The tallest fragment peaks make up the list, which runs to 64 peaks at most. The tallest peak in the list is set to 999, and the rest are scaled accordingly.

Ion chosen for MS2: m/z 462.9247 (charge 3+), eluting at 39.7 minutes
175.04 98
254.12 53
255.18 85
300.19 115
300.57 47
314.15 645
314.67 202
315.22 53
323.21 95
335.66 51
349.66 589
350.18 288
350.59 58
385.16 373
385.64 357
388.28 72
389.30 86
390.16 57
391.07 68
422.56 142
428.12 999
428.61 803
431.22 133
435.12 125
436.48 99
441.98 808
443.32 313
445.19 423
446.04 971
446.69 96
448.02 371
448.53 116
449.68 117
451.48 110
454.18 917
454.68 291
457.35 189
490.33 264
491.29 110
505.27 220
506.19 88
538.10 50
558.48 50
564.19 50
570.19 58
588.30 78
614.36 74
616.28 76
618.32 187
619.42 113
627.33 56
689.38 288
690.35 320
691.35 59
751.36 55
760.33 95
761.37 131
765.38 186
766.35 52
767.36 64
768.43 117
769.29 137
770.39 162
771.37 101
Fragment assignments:
* 175.04 = y1
* 505.27 = y4
* 618.32 = y5
* 689.38 = y6
* 760.33 = y7
* 490.33 = b2
* 627.33 = b3
* 314.15 = b3^2
* 349.66 = b4^2
* 385.16 = b5^2
* 441.98 = b6^2
* 491.29 = b2 isotope
* 506.19 = y4 isotope
Interpretation: (+304.21)-GQHAALAC(+57.02)VR
Estimated confidence: very high, 99%
Next best: n/a
PTMs: a TMTpro tag on the N-terminus and carbamidomethylation on C8 | Calculated mass: 1385.7522 Da | Precursor error: +0.0 ppm | Share of listed intensity explained: 28% | Cleavages seen: 6 of 9 | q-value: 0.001 | Protein: asparagine synthase (glutamine-hydrolyzing) (KY5_7284c, A0A291QL59) | Position in protein: 473-482 | Organism: Streptomyces formicae | Residues the ladder does not order: G1-Q2, A7-V9

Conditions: Organism(s): Streptomyces formicae. Recorded for this sample: material: whole-cell biomass; medium: SFM agar; time: 5 days growth. The protease used was trypsin. The spectra come from Orbitrap Eclipse, and fragmentation was by CID. Fragment m/z values are accurate only to about 0.5.